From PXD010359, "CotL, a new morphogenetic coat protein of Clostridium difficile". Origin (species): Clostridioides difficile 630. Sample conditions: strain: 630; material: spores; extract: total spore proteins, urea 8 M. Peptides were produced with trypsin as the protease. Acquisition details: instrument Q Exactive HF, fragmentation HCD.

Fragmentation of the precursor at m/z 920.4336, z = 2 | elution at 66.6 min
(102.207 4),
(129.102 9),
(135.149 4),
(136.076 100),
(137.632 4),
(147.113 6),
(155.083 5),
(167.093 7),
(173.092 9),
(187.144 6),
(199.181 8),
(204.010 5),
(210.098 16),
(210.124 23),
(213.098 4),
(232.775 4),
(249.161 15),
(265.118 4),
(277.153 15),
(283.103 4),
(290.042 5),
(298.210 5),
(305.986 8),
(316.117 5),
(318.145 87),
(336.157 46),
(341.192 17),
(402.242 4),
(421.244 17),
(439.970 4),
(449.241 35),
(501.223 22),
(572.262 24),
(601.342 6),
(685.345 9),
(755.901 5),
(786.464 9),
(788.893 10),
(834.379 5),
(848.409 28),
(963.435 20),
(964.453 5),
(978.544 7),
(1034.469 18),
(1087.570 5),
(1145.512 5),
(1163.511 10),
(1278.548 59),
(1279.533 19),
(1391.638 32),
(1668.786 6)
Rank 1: ATYLIDEADYIAC[+57.0215]H[+57.0215]K (highly likely, 90%)
PTMs: carbamidomethylation on C13 and carbamidomethylation on H14
Mass error: +0.9 ppm
Bond coverage: 13 of 14
Organism: Clostridioides difficile
Residues whose order the peaks leave open: A1-T2
Assigned peaks:
(102.207 4) n/a,
(129.102 9) y1-18,
(135.149 4) n/a,
(136.076 100) Imm-Y,
(137.632 4) n/a,
(147.113 6) y1,
(155.083 5) b2-18,
(167.093 7) n/a,
(173.092 9) b2,
(187.144 6) n/a,
(199.181 8) n/a,
(204.010 5) n/a,
(210.098 16) n/a,
(210.124 23) n/a,
(213.098 4) n/a,
(232.775 4) n/a,
(249.161 15) YL-28 internal,
(265.118 4) TY internal,
(277.153 15) YL internal,
(283.103 4) n/a,
(290.042 5) n/a,
(298.210 5) n/a,
(305.986 8) n/a,
(316.117 5) n/a,
(318.145 87) b3-18,
(336.157 46) b3,
(341.192 17) y2,
(402.242 4) n/a,
(421.244 17) a4,
(439.970 4) n/a,
(449.241 35) b4,
(501.223 22) y3,
(572.262 24) y4,
(601.342 6) n/a,
(685.345 9) y5,
(755.901 5) n/a,
(786.464 9) n/a,
(788.893 10) n/a,
(834.379 5) y13^2,
(848.409 28) y6,
(963.435 20) y7,
(964.453 5) n/a,
(978.544 7) n/a,
(1034.469 18) y8,
(1087.570 5) n/a,
(1145.512 5) y9-18,
(1163.511 10) y9,
(1278.548 59) y10,
(1279.533 19) n/a,
(1391.638 32) y11,
(1668.786 6) n/a